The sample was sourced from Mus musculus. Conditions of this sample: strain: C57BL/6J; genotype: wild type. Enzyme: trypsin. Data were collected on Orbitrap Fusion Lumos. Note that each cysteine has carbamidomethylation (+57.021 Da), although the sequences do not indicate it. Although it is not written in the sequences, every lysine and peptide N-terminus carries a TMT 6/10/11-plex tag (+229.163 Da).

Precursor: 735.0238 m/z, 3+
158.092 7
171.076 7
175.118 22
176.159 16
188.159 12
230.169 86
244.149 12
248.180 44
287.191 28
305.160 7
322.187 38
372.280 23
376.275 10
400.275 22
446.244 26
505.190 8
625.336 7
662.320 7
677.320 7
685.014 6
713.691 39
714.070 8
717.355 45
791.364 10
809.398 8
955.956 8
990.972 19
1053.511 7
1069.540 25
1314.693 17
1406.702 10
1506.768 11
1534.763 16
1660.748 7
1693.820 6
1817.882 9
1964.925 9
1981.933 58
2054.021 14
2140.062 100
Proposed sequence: TDSEEKEEQM[Oxidation]AEFR
Match probability: 0.99
Formula: C86[13C]8H149N21[15N]2O35S; Calculated mass: 2202.0516 Da; Precursor error: -0.9 ppm; Share of listed intensity explained: 36%; Bonds covered: 7 of 13; Species: Mus musculus; Observed mass: 2202.050 Da; Residues the ladder does not order: T1-D2, S3-E4, K6-E8, M10-E12
Assigned peaks: y1 at 175.118 | y2 at 322.187 | b2 at 446.244 | b4 at 662.320 | b5 at 791.364 | b8 at 1406.702 | b9 at 1534.763 | y1-NH3 at 158.092 | y2-NH3 at 305.160 | y12-CH4SO at 1693.820 | b12-CH4SO at 1817.882 | a9 at 1506.768 | parent-CH4SO^3+ at 713.691 | tag ion at 230.169